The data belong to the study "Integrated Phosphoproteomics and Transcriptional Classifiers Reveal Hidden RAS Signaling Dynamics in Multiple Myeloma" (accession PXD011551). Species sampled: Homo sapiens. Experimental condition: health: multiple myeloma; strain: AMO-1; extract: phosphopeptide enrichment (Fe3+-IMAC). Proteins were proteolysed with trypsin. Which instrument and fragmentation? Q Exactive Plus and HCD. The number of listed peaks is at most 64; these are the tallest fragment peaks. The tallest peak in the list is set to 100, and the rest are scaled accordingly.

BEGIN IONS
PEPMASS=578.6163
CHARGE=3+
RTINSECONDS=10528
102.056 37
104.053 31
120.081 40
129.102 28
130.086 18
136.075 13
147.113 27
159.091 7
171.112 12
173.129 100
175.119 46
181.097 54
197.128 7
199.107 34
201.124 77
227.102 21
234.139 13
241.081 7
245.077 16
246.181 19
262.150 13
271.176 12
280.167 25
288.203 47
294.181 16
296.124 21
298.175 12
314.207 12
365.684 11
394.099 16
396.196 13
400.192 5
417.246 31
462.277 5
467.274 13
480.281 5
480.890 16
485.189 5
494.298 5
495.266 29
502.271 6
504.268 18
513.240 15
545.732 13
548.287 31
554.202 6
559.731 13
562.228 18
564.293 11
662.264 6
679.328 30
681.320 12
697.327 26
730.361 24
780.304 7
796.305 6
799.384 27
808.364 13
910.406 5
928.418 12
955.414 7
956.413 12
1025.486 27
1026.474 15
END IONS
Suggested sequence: TVLPTVPES[+79.9663]PEEEVK
ID confidence: confident
Also possible: -
Mods: phosphorylation on S9; Error: +5.7 ppm; Explained intensity: 42%; Bond coverage: 7 of 14; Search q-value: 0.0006; From protein: Zinc finger CCCH domain-containing protein 11A (ZC3H11A, O75152); Residues whose order the peaks leave open: T1-V2, P4-V6, P7-S9, P10-E11
Labelled peaks:
a(2) 173.129
b(2) 201.124
imm(E) 102.056
y(1)-H2O 129.102
y(7)-H3PO4 799.384
y(9)-H3PO4 1025.486
y(1) 147.113
internal PTV-H2O 280.167
y(6) 730.361
y(2) 246.181
y(9)(2+) 562.228
y(4) 504.268
y(1)-NH3 130.086
internal PES[+79.9663] 394.099
y(9)-H3PO4(2+) 513.240
internal PTV 298.175
b(3) 314.207
y(8)-H3PO4 928.418
y(6)(2+) 365.684
b(5)-H2O 494.298
internal PEEE 485.189
y(7)-H3PO4(2+) 400.192